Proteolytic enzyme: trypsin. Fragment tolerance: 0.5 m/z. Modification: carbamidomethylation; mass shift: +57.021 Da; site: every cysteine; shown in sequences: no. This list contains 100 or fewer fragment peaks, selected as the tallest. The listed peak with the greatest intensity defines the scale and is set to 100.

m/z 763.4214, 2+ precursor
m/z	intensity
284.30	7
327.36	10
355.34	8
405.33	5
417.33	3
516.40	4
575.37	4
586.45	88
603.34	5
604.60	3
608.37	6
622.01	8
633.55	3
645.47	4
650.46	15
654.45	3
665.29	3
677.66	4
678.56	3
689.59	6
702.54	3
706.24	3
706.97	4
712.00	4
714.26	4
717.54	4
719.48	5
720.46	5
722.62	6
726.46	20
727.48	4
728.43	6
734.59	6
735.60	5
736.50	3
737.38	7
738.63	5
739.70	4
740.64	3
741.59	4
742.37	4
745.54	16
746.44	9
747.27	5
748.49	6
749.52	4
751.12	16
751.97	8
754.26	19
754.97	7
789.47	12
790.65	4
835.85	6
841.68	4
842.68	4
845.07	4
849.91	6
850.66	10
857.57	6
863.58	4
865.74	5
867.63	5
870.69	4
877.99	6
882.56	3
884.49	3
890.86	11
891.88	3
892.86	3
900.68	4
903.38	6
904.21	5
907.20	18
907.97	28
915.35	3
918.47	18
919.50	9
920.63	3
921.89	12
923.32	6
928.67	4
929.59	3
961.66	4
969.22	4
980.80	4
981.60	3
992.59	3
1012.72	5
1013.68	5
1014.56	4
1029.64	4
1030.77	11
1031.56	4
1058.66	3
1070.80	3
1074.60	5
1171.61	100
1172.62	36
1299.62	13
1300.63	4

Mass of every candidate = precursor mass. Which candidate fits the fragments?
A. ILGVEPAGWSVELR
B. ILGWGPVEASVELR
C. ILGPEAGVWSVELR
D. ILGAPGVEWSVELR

D = ILGAPGVEWSVELR. Matches among the b and y ions: 12 for A, 9 for B, 11 for C and 17 for D.

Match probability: 99%
Assigned peaks: 417.33 is y3 | 516.40 is y4 | 603.34 is y5 | 789.47 is y6 | 918.47 is y7 | 1074.60 is y9 | 1171.61 is y10 | 586.45 is y10^2 | 622.01 is y11^2 | 1299.62 is y12 | 650.46 is y12^2 | 284.30 is b3 | 355.34 is b4 | 608.37 is b7 | 737.38 is b8 | 719.48 is b8-H2O | 992.59 is b10-H2O | 327.36 is a4 | 754.26 is parent-H2O^2 | 790.65 is y6 13C | 919.50 is y7 13C | 1172.62 is y10 13C | 1300.63 is y12 13C